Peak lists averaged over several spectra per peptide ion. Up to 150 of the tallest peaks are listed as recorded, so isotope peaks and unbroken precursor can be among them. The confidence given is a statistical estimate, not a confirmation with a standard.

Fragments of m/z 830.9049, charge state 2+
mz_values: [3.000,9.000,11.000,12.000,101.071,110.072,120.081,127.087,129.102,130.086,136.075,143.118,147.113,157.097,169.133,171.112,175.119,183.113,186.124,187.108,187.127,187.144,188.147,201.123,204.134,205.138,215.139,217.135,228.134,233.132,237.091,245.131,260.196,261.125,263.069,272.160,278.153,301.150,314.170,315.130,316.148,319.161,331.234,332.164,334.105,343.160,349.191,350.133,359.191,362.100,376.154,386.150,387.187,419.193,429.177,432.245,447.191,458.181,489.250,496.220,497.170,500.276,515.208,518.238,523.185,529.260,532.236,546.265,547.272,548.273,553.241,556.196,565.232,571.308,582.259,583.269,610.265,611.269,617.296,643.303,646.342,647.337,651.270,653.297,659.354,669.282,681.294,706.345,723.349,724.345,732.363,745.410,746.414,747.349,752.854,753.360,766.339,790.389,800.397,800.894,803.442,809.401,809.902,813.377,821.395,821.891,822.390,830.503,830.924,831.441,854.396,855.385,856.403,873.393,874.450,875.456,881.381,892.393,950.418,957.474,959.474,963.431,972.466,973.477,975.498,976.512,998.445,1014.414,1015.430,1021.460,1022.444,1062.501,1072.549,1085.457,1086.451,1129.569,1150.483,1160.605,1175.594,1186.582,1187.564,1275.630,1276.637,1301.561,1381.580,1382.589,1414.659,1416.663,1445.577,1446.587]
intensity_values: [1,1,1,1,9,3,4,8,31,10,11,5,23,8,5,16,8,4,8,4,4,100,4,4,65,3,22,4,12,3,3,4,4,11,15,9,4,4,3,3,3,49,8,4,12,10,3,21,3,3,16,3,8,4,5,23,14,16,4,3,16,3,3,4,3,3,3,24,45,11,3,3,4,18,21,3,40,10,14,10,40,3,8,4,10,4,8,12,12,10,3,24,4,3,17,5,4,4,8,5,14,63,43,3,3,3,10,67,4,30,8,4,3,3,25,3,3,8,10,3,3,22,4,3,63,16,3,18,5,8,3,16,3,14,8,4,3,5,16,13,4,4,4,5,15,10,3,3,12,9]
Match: LGGDDGK[+43.0058]TEVVDIDGK (almost certain)
Modifications: carbamylation on K7
Chemical formula: C68H113N19O29
Theoretical neutral mass: 1659.7952 Da
Matched intensity: 31%
Backbone bonds with an ion: 13 of 15
Protein match: Flagellin (fliC, P04949)
Location: 361-376
Peak assignments: 129.10 is y1-H2O | 130.09 is y1-NH3 | 143.12 is a2 | 147.11 is y1 | 171.11 is b2 | 186.12 is y2-H2O | 187.11 is y2-NH3 | 204.13 is y2 | 205.14 is y2 M+1 | 228.13 is b3 | 301.15 is y3-H2O | 314.17 is int VVD | 319.16 is y3 | 343.16 is b4 | 432.25 is y4 | 515.21 is b6 | 529.26 is y5-H2O | 547.27 is y5 | 548.27 is y5 M+1 | 646.34 is y6 | 647.34 is y6 M+1 | 669.28 is b7-NH3 | 745.41 is y7 | 746.41 is y7 M+1 | 822.39 is p-NH3^2 | 874.45 is y8 | 875.46 is y8 M+1 | 975.50 is y9 | 976.51 is y9 M+1 | 998.45 is b10-NH3 | 1129.57 is y10-NH3

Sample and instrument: The specimen is from Escherichia coli. Fragmentation by HCD.